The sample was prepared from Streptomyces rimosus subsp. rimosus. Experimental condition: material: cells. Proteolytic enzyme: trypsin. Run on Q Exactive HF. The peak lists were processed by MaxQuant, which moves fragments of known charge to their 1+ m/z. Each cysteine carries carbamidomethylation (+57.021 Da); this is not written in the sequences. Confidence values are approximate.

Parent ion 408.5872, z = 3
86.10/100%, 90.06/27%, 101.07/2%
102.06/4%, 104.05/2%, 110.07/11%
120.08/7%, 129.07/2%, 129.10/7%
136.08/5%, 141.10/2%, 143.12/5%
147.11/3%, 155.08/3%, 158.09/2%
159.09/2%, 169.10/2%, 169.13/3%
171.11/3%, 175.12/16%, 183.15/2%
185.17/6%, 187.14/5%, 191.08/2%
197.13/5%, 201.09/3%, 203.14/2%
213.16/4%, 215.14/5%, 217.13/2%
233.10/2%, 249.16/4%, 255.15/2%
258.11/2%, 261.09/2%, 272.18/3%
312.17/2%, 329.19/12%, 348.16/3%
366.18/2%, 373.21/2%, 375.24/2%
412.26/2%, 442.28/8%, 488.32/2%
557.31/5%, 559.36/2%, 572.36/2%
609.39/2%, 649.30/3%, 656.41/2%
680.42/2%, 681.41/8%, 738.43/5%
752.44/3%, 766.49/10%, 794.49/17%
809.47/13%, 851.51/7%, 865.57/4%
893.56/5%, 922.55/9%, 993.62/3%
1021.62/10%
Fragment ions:
y1 +A 90.06
y2 +L 203.14
b6 681.41
b7 +L 794.49
b8 +V 893.56
b10 +AG 1021.62
a7 766.49
a8 865.57
int(AG-CO) 101.07
int(AG) 129.07
int(VA-CO) 143.12
int(PV-CO) 169.13
int(VA) 171.11
int(LV-CO) 185.17
int(PV) 197.13
int(AE) 201.09
int(LV) 213.16
imm. L/I 86.10
imm. E 102.06
Proposed sequence: RKPVAELVAGLA
Estimated confidence: 0.90
Calculated monoisotopic mass: 1222.7398 Da
Matched intensity: 55%
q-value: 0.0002
Protein: Coproheme decarboxylase (cld, A0ABY3YWL2)
Residues: 231-242
Protein's organism: Streptomyces rimosus
Observed mass: 1222.740 Da
Residues whose order the peaks leave open: R1-E6, A9-G10